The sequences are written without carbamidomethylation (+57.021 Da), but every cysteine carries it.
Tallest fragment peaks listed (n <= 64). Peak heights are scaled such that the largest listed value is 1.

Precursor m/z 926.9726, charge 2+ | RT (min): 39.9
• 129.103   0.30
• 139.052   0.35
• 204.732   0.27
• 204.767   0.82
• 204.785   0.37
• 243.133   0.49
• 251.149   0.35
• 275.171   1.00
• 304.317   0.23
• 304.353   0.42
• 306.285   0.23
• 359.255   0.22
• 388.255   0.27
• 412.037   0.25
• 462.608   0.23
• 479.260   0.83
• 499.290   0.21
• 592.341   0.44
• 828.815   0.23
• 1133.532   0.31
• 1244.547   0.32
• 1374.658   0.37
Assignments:
129.103 → y1-H2O
243.133 → b2
251.149 → int(HL)
275.171 → y3
388.255 → y4
479.260 → b4
499.290 → y5-NH3
592.341 → b5
1133.532 → y11
1374.658 → y13
Ranking: {"EIVHLQTGQCGNQIGAK": "probable"}
PTMs: only the fixed ones; Formula: C77H129N25O26S; Mass error: +2.4 ppm; Backbone bonds with an ion: 6 of 16; Residues whose order the peaks leave open: E1-I2, V3-H4, T7-Q13, G15-K17

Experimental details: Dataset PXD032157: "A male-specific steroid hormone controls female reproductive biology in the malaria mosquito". The sample originates from Anopheles gambiae str. PEST. The study asks which steroid hormones control female post-mating biology in Anopheles gambiae and identifies a male-specific ecdysteroid (3D20E) and its activating phosphatase. For proteomics, 15N-labelled virgin females were mated to unlabelled males, and female atria were collected at 3, 12 and 24 hours post-mating, alongside virgin atria and virgin male accessory glands, to identify male ejaculate proteins. Soluble (supernatant) and insoluble (pellet) fractions were analysed separately. Conditions of this sample: material: female atrium (lower reproductive tract); treatment: mated to unlabelled male; time: 24 hours post-mating; extract: pellet (insoluble fraction). The proteins had been digested by trypsin. Setup: Q Exactive HF, HCD.